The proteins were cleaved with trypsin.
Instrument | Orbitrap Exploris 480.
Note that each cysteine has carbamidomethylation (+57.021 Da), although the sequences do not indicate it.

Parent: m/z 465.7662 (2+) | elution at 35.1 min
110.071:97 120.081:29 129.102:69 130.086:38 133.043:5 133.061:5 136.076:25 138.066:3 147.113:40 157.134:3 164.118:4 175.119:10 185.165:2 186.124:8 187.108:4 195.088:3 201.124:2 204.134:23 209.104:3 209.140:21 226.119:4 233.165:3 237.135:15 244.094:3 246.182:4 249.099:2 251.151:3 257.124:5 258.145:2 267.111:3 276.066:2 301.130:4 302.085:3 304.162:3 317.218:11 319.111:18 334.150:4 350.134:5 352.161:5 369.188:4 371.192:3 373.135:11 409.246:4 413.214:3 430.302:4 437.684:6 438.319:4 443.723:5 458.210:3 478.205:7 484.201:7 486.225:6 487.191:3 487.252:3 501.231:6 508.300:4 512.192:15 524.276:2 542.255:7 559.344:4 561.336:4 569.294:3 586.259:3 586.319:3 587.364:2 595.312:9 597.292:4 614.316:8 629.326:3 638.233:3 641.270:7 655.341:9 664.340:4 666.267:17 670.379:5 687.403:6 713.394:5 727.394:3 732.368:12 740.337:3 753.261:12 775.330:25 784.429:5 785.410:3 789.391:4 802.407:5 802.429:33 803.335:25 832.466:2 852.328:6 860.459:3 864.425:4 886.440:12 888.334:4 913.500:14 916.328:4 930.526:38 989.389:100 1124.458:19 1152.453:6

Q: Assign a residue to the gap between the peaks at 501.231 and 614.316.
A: Here the gap is 113.085, a match for leucine or isoleucine (L/I) with its residue mass of 113.084.

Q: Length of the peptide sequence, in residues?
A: Residues: 8.

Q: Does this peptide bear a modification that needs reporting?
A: No, none.

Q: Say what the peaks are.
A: y1 (147.113); y2 (204.134); y3 (317.218); y4 (430.302); y5 (559.344); y6 (687.403); y7 (802.429); b4 (501.231); b5 (614.316); b6 (727.394); b7 (784.429); y1-H2O (129.102); y1-NH3 (130.086); y2-H2O (186.124); y2-NH3 (187.108); y6-NH3 (670.379); y7-NH3 (785.410); b2-H2O (226.119); b4-NH3 (484.201); b5-NH3 (597.292); a5 (586.319); p (930.526)

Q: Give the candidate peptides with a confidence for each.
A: KDQEILGK (confidence 99%)